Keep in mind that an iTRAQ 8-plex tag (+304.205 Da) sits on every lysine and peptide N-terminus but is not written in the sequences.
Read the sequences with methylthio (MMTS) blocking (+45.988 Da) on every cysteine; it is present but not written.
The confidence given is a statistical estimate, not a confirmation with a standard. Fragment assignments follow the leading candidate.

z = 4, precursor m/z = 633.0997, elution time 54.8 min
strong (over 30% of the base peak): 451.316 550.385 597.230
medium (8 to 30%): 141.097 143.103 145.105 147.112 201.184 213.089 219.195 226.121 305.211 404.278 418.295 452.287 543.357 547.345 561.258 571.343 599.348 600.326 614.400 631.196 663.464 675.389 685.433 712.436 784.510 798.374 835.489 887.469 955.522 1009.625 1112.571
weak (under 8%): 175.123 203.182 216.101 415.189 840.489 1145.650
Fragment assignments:
m/z 305.211: tag ion
m/z 451.316: y1
m/z 452.287: b1
m/z 550.385: y2
m/z 599.348: b2
m/z 675.389: y9++
m/z 712.436: b3
m/z 840.489: b4
m/z 955.522: b5
Candidates:
1. FFLQDPQSQELDVQVK	99%
Modifications: only the fixed ones
Calculated monoisotopic mass: 2528.3736 Da
Precursor error: -1.5 ppm
Share of listed intensity explained: 35%
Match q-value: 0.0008
Protein: Extended synaptotagmin-1 (ESYT1, Q9BSJ8)
Protein positions: 531-546
Protein's organism: Homo sapiens
Neutral mass: 2528.370 Da

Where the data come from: Sample organism: Homo sapiens. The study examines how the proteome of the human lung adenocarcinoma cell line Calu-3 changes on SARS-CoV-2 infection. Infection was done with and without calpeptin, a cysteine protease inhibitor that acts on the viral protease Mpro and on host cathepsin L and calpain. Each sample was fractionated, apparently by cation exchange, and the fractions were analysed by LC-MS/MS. The sample: strain: Calu-3; material: cells. The peptides come from proteins digested with trypsin. Note that the instrument was TripleTOF 5600.